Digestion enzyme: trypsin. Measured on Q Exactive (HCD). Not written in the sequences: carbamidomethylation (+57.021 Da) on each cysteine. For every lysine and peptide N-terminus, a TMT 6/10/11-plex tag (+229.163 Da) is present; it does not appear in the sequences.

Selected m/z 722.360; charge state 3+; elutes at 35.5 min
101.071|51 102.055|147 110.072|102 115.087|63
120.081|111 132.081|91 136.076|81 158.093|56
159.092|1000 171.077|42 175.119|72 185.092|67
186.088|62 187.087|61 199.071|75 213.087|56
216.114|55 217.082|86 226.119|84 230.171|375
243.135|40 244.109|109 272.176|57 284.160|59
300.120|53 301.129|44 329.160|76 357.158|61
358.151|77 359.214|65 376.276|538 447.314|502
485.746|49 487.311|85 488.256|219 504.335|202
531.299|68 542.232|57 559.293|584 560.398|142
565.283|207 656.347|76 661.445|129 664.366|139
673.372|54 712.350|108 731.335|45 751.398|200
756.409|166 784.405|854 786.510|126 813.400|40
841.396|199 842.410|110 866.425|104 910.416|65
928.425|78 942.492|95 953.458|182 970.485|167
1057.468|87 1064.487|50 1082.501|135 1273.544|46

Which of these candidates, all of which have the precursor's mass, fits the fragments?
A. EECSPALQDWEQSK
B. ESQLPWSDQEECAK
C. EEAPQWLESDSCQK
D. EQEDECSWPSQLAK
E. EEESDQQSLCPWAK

Pick C, EEAPQWLESDSCQK. Totals of matched b and y ions: 3 for A, 3 for B, 13 for C, 5 for D and 4 for E.

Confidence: very strong, 99%
Fragment ions: 159.092 -> W immonium; 784.405 -> b5; 559.293 -> b3; 376.276 -> y1; 230.171 -> intact tag; 488.256 -> b2; 504.335 -> y2; 751.398 -> y4; 953.458 -> y6; 970.485 -> b6; 756.409 -> a5; 102.055 -> E immonium; 664.366 -> y3; 1082.501 -> y7; 866.425 -> y5; 942.492 -> a6; 217.082 -> ES internal; 487.311 -> y2-NH3; 226.119 -> PQ internal; 656.347 -> b4; 199.071 -> ES-H2O internal; 531.299 -> a3; 359.214 -> b1; 101.071 -> Q immonium; 1064.487 -> y7-H2O; 243.135 -> LE internal